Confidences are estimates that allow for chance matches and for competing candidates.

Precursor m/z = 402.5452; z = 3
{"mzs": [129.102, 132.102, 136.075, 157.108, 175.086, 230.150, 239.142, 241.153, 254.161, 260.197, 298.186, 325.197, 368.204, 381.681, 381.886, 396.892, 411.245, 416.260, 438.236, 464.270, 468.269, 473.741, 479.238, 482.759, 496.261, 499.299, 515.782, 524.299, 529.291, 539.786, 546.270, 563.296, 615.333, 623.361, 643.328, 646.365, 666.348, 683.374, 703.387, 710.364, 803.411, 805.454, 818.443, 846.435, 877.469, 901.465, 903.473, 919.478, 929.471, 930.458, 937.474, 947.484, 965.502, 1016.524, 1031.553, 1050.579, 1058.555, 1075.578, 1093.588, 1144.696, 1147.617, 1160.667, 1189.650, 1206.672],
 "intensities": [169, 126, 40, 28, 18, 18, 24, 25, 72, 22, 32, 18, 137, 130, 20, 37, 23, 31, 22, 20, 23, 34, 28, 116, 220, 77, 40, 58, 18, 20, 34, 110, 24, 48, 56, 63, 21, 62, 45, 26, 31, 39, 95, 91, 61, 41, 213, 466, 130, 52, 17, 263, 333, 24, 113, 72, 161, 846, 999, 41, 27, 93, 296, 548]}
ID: RPNAGFM[Oxidation]RQL, 90%
Modifications: oxidation on M7 | Theoretical neutral mass: 1204.6135 Da | Precursor mass error: +0.2 ppm | Bonds covered: 7 of 9 | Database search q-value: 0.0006 | Protein's organism: Homo sapiens
Ion assignments:
m/z 132.102: y1
m/z 254.161: b2
m/z 368.204: b3
m/z 416.260: y3
m/z 468.269: a5
m/z 473.741: b8++
m/z 479.238: b5-NH3
m/z 496.261: b5
m/z 499.299: y4-CH4SO
m/z 546.270: y4-NH3
m/z 563.296: y4
m/z 615.333: a6
m/z 643.328: b6
m/z 646.365: y5-CH4SO
m/z 703.387: y6-CH4SO
m/z 710.364: y5

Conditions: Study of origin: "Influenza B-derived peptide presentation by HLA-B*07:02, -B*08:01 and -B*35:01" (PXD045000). The sample originates from Homo sapiens. Recorded for this sample: strain: C1R.B*07:02; material: B-lymphoblastoid cells; genotype: transfected with HLA-B*07:02; treatment: uninfected; extract: HLA class I peptides immunopurified with W6/32 antibody; fraction: pool 8. Undigested sample; no protease applied. The mass spectrometer used for acquisition was Q Exactive.